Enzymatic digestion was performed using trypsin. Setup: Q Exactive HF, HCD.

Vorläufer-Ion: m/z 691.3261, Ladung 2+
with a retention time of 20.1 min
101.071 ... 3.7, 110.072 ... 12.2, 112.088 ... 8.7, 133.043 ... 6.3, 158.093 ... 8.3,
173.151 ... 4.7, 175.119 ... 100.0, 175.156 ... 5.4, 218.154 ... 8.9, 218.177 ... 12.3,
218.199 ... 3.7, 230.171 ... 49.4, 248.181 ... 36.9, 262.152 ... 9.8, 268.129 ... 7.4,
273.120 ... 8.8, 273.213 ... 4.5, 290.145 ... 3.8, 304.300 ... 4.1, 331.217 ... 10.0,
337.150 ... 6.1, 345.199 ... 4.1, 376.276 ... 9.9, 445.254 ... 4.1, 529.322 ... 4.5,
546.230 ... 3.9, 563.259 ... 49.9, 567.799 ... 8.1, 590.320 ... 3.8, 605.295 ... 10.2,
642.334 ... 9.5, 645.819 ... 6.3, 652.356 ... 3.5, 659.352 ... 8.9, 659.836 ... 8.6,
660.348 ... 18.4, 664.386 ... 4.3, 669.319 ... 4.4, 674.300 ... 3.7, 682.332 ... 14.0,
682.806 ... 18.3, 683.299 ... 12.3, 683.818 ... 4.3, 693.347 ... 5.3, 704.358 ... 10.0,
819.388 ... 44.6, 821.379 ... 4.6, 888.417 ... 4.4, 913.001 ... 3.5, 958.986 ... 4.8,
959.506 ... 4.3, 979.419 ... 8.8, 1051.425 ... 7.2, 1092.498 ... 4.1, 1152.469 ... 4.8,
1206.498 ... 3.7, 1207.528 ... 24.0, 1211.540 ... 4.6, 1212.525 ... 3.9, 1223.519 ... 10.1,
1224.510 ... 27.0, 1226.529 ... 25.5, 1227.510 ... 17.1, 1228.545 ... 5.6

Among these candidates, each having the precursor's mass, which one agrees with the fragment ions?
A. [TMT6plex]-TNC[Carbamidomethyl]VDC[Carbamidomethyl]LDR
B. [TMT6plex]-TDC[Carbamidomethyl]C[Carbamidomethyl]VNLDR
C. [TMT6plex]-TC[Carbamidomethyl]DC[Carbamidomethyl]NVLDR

[TMT6plex]-TNC[Carbamidomethyl]VDC[Carbamidomethyl]LDR, labeled A. Matched b and y ions per candidate: 12 for A, 7 for B and 7 for C.

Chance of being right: 99%
Assignments: 175.12 y1 | 563.26 y4 | 230.17 intact tag | 819.39 b5 | 1207.53 b8 | 682.81 prec-NH3++ | 605.30 b3 | 704.36 b4 | 331.22 b1 | 273.12 y2-NH3 | 979.42 b6 | 112.09 Imm-R-NH3 | 158.09 y1-NH3 | 1051.43 y8 | 133.04 Imm-C(cam) | 445.25 b2 | 1092.50 b7 | 546.23 y4-NH3 | 290.15 y2